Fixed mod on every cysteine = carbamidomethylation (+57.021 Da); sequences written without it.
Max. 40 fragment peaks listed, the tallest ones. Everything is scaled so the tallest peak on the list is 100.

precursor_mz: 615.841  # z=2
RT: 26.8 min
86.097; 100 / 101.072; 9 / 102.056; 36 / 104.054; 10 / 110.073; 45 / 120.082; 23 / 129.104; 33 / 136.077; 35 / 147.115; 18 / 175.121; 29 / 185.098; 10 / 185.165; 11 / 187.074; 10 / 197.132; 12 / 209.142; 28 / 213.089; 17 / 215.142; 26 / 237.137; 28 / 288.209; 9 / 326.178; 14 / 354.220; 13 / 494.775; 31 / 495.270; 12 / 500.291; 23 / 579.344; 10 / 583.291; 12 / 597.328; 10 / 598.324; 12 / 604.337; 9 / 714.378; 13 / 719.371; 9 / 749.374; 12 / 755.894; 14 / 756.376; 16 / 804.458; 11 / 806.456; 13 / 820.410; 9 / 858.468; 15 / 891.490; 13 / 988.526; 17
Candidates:
1. ELPSTVESLQK [99%]
Modified residues: none; Chemical formula: C53H91N13O20; Calculated monoisotopic mass: 1229.6503 Da; Source protein: Cytoskeleton-associated protein 4 (CKAP4, Q07065); Protein positions: 495-505; Specificity: one end was not made by the enzyme; Order taken from the database: E1-L2, T5-V6, S8-Q10
Explained peaks:
imm L/I	86.097
imm Q	101.072
a1+	102.056
y1-H2O+	129.104
y1+	147.115
a2+	215.142
y9++	494.775
y5+	604.337
b7+	756.376
y7+	804.458
y8+	891.490

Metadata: Derived from Homo sapiens. Experimental condition: strain: HK-2; material: cells; treatment: sodium oxalate. Protein cleavage by trypsin. Fragmentation: HCD; instrument: Q Exactive.